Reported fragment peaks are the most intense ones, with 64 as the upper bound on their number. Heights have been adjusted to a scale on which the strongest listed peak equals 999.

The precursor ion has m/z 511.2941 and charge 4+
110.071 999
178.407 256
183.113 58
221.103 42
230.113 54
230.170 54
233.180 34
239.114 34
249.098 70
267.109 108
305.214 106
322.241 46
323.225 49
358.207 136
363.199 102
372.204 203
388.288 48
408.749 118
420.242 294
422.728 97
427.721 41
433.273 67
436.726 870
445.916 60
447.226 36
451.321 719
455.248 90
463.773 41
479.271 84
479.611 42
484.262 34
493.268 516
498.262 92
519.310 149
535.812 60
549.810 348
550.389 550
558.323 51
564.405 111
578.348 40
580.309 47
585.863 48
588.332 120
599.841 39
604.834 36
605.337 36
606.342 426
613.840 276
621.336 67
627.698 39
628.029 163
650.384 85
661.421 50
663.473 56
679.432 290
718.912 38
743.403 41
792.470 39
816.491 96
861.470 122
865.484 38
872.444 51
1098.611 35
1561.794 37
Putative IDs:
1. (tmtpro)-DVSHEIIQHEVK(tmtpro) 99%
PTMs: a TMTpro tag on the N-terminus and a TMTpro tag on K12; Calculated monoisotopic mass: 2041.1453 Da; Precursor error: +1.0 ppm; Matched intensity: 78%; Bond coverage: 11 of 11; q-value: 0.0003; Protein: E3 ubiquitin-protein ligase RBBP6 (RBBP6, Q7Z6E9); Taxon: Homo sapiens; Order not fixed by the main ion series: none
Fragment ions:
451.321 → y1+
550.389 → y2+
679.432 → y3+
816.491 → y4+
408.749 → y4++
585.863 → y7++
650.384 → y8++
718.912 → y9++
479.611 → y9+++
420.242 → b1+
519.310 → b2+
606.342 → b3+
743.403 → b4+
372.204 → b4++
872.444 → b5+
436.726 → b5++
493.268 → b6++
1098.611 → b7+
549.810 → b7++
613.840 → b8++
455.248 → b9+++
498.262 → b10+++
661.421 → y3-H2O+
463.773 → y5-H2O++
588.332 → b3-H2O+
363.199 → b4-H2O++
427.721 → b5-H2O++
484.262 → b6-H2O++
604.834 → b8-H2O++
578.348 → a3+
239.114 → int(HE-CO)
249.098 → int(HE-H2O)
267.109 → int(HE)
110.071 → imm. H
305.214 → tag ion
605.337 → b8-H2O++ isotope

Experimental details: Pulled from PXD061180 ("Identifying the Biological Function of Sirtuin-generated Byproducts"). The sample derives from Homo sapiens. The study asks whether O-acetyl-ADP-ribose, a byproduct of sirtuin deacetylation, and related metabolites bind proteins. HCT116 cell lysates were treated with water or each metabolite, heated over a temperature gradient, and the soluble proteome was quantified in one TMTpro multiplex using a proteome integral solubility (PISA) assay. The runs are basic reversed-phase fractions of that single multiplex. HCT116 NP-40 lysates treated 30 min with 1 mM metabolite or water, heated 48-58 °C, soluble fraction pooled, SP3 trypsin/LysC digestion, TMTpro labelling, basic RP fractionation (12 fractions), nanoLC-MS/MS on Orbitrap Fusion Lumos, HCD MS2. Experimental condition: strain: HCT116; material: cell lysate; extract: soluble fraction after 48-58 °C heat gradient; multiplexed treatments: water control, O-acetyl-ADP-ribose, ADP-ribose, nicotinamide, NAD, AMP (1 mM each). Digestion was done with trypsin. Spectra were acquired by HCD fragmentation; the instrument was Orbitrap Fusion Lumos.